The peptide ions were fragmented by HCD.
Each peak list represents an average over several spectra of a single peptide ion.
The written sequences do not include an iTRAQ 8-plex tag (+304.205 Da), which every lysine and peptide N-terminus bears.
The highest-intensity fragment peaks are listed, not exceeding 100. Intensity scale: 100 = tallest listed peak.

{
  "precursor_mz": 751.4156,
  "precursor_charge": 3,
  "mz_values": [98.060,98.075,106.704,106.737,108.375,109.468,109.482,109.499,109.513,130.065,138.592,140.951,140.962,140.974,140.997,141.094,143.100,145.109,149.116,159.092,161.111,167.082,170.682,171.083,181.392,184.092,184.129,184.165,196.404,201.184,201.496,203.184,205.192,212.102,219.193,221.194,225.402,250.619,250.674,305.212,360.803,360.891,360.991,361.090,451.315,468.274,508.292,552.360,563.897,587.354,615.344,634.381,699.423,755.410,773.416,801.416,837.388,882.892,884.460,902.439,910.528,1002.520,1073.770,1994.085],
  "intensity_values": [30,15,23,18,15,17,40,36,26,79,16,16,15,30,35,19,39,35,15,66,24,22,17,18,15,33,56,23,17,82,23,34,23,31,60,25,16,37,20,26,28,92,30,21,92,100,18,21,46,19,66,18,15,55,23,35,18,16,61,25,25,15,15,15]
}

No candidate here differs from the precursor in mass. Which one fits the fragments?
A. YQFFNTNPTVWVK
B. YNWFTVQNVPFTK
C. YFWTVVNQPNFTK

Option C, YFWTVVNQPNFTK.

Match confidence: 99%
Peaks accounted for: immonium W at 159.09 | whole tag at 305.21 | y1 at 451.32 | b1 at 468.27 | y2 at 552.36 | a2 at 587.35 | b2 at 615.34 | y3 at 699.42 | a3 at 773.42 | b3 at 801.42 | b4-H2O at 884.46 | b4 at 902.44 | y5 at 910.53